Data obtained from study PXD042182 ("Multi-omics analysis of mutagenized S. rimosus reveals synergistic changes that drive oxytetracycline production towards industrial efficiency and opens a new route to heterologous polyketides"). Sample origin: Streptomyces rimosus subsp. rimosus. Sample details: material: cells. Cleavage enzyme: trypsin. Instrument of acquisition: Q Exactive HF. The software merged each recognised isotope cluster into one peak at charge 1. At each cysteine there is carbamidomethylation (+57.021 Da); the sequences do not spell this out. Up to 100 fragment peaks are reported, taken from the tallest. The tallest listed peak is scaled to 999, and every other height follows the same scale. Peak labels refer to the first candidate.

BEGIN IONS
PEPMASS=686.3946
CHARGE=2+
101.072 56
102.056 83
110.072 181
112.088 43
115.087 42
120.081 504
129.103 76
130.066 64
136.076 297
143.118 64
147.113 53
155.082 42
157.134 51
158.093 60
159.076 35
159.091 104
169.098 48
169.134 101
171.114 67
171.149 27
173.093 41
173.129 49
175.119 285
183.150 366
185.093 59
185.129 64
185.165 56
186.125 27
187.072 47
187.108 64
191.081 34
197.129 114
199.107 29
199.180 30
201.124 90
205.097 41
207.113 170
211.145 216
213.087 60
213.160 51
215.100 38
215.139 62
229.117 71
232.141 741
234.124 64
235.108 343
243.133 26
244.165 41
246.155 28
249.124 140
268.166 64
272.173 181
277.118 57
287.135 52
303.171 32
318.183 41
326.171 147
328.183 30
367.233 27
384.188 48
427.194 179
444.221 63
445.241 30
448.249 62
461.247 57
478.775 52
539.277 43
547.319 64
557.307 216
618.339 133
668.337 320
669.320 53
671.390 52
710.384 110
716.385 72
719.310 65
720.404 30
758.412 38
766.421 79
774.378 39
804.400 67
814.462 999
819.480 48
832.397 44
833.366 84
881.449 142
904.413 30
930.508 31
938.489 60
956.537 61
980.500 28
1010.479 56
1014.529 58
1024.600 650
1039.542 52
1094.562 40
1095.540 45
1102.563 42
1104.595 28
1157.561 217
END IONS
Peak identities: 112.09 = R-NH3 immonium; 136.08 = Y immonium; 158.09 = y1-NH3; 175.12 = y1; 207.11 = a2; 235.11 = b2; 268.17 = internal-PVA; 367.23 = internal-PVAV; 445.24 = b4; 618.34 = y5; 814.46 = y7; 1024.60 = y9
Leading candidate: YALPIPVAVICR
Match probability: 0.99
Modified residues: only the fixed ones; Molecular formula: C64H106N16O15S; Precursor error: +0.2 ppm; Share of listed intensity explained: 29%; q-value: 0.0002; From protein: Cytochrome P450 107B1 (SRIMR7_06080, A0ABY3YZL4); Location: 140-151; Protein's organism: Streptomyces rimosus; Measured neutral mass: 1370.775 Da